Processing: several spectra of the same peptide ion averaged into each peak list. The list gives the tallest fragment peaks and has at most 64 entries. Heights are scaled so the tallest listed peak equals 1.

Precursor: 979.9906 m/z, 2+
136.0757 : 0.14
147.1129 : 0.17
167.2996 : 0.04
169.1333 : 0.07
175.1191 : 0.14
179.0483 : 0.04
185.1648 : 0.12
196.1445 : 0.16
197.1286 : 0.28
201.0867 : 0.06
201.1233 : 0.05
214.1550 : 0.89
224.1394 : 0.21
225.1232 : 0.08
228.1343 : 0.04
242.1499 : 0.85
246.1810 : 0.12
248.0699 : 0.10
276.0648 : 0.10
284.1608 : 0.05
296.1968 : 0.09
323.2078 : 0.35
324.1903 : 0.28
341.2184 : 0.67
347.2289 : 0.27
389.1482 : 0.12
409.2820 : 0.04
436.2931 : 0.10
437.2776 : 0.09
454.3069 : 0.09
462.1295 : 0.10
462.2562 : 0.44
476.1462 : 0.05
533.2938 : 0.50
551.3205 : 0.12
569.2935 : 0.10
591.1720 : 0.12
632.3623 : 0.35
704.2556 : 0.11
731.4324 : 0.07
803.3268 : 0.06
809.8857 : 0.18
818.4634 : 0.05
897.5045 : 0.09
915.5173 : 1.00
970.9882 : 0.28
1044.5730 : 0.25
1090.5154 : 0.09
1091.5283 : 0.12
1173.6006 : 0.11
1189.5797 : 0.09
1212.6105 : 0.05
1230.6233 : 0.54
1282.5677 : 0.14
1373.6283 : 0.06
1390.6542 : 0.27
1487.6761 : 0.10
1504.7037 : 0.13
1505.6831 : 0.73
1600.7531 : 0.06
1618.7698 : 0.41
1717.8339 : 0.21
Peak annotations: 147.1129 y1 +K, 246.1810 y2 +V, 347.2289 y3 +T, 462.2562 y4 +N(+0.98), 533.2938 y5 +A, 632.3623 y6 +V, 731.4324 y7 +V, 818.4634 y8 +S, 915.5173 y9 +P, 1173.6006 y11 +EE, 1230.6233 y12 +G, 1390.6542 y13 +C(+57.02), 1505.6831 y14 +N(+0.98), 1618.7698 y15 +L, 809.8857 y15++, 1717.8339 y16 +V, 242.1499 b2 +QI, 341.2184 b3 +V, 454.3069 b4 +L, 897.5045 y9-H2O, 1212.6105 y12-H2O, 1373.6283 y13-NH3, 1487.6761 y14-H2O, 1600.7531 y15-H2O, 224.1394 b2-H2O, 225.1232 b2-NH3, 323.2078 b3-H2O, 324.1903 b3-NH3, 436.2931 b4-H2O, 437.2776 b4-NH3, 551.3205 b5-H2O, 214.1550 a2, 970.9882 p-H2O++, 201.1233 int TV, 248.0699 int N(+0.98)C(+57.02)-CO, 276.0648 int N(+0.98)C(+57.02), 284.1608 int PSV, 389.1482 int LN(+0.98)C(+57.02), 462.1295 int N(+0.98)C(+57.02)GE, 476.1462 int C(+57.02)GEE, 569.2935 int PSVVAN(+0.98)
Proposed peptide: QIVLN(+0.98)C(+57.02)GEEPSVVAN(+0.98)TVK
Confidence in the match: very strong, 99%
Runners-up: -
Modifications: deamidation on N5, carbamidomethylation on C6 and deamidation on N15; Intensity explained: 82%; Bonds covered: 15 of 17; Species: Escherichia coli; Residues the ladder does not order: Q1-I2

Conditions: The material is from Escherichia coli. Fragmentation used: HCD.